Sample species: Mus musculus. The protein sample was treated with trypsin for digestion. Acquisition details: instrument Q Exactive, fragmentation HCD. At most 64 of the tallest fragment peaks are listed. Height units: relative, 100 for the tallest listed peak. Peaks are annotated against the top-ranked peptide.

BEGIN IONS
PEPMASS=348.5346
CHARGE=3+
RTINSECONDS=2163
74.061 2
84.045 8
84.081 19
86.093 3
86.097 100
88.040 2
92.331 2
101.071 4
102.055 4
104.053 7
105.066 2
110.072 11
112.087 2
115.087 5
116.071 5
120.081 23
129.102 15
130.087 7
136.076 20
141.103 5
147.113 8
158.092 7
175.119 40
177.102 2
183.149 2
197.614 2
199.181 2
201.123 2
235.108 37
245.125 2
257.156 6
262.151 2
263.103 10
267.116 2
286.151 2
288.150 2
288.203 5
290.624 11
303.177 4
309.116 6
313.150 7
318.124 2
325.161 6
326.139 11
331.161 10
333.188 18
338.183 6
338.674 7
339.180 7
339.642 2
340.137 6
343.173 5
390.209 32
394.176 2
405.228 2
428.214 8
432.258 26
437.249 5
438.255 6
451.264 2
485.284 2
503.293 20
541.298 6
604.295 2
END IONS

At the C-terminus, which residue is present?
R, arginine.

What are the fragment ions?
175.119  y1 +R
303.177  y2 +Q
390.209  y3 +S
503.293  y4 +L
331.161  b3 +SKD
428.214  b4 +P
541.298  b5 +L
158.092  y1-NH3
286.151  y2-NH3
485.284  y4-H2O
313.150  b3-H2O
262.151  b5-H2O 2+
84.045  imm. Q-NH3
84.081  imm. K-NH3
86.097  imm. L/I
88.040  imm. D
101.071  imm. Q
112.087  imm. R-NH3

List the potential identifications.
SKDPLLSQR, 99%